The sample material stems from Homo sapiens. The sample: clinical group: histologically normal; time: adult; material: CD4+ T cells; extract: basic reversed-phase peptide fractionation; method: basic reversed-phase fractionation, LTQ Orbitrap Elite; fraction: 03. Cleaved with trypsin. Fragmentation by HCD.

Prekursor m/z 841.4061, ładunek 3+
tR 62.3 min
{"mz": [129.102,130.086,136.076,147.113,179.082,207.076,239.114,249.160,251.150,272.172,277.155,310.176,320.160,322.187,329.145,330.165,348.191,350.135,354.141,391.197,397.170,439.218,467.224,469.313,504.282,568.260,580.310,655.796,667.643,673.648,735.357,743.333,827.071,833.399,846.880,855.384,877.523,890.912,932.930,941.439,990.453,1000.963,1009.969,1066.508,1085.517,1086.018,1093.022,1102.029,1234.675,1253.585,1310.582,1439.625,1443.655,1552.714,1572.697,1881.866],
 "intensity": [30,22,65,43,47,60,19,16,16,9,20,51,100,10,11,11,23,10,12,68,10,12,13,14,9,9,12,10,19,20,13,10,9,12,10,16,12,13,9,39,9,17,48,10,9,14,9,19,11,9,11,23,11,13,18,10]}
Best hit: (+43.01)-YLALHTDLLEEEARQEEEYK
Estimated confidence: 99%
Formula: C110H168N28O40 | Monoisotopic mass: 2521.1973 Da | Protein's organism: Homo sapiens | Observed mass: 2521.196 Da | Residues the ladder does not order: E11-E16
Peaks accounted for: 147.11 y1, 310.18 y2, 439.22 y3, 568.26 y4, 1310.58 y10, 655.80 y10^2, 1439.63 y11, 1552.71 y12, 833.40 y13^2, 890.91 y14^2, 1881.87 y15, 941.44 y15^2, 1009.97 y16^2, 1066.51 y17^2, 1102.03 y18^2, 207.08 b1, 320.16 b2, 391.20 b3, 504.28 b4, 129.10 y1-H2O, 130.09 y1-NH3, 932.93 y15-NH3^2, 1000.96 y16-H2O^2, 1093.02 y18-H2O^2, 179.08 a1, 239.11 int(HT), 251.15 int(LH), 322.19 int(ALH), 330.17 int(TDL), 354.14 int(HTD), 467.22 int(LHTD), 136.08 Y immonium